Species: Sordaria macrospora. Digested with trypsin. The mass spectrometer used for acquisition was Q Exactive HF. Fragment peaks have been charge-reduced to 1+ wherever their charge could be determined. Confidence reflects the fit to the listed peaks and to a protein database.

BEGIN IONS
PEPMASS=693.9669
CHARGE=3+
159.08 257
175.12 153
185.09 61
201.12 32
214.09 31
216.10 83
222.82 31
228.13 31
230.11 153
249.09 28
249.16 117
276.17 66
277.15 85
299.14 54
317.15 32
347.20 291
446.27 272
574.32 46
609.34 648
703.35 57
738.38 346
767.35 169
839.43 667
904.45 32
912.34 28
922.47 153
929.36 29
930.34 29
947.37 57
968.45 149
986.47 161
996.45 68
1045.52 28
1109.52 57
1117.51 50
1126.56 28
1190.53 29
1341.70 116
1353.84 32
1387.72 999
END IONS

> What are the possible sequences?
* SAASQEDNSGFM(ox)TEYVATR - 99%

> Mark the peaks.
y_1 (175.12), y_2 (276.17), y_3 (347.20), y_4 (446.27), y_5 (609.34), y_6 (738.38), y_7 (839.43), y_8 (986.47), b_2 (159.08), b_3 (230.11), b_4 (317.15), b_10 (947.37), y_8-CH4SO (922.47), y_8-H2O (968.45), y_10-CH4SO (1126.56), b_4-H2O (299.14), b_10-H2O (929.36), b_10-NH3 (930.34), int(SQ) (216.10), int(M(ox)T) (249.09)

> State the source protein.
Mitogen-activated protein kinase (mak2, A0A8S8ZLN6), residues 168 to 186 (not unique: other genes encoding it, 2).

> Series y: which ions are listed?
y1, y2, y3, y4, y5, y6, y7 and y8.